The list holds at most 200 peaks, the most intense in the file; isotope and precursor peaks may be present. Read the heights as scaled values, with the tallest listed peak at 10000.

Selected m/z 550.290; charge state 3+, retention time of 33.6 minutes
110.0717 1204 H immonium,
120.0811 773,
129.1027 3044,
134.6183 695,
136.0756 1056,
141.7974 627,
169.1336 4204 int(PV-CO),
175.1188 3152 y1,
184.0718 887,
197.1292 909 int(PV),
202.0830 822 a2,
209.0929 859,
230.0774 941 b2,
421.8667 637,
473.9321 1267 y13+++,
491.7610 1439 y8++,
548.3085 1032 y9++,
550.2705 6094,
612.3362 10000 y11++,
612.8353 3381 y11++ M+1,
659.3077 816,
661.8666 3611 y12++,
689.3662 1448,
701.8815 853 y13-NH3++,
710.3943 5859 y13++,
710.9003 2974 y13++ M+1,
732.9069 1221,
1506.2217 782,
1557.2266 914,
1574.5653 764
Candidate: NDPVGAIHNAESLRR (confidence 0.90)
Cleavages seen: 6 of 14; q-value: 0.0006; Protein: Mitochondrial chaperone BCS1 (BCS1L, Q9Y276); Residues: 405-419; Organism: Homo sapiens; Observed mass: 1647.848 Da

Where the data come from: This sample is of Homo sapiens origin. Experimental condition: run type: fraction series; material: kidney cortex biopsy, pooled; fraction: gel slice 23. The peptides come from proteins digested with trypsin. Instrument | Q Exactive HF.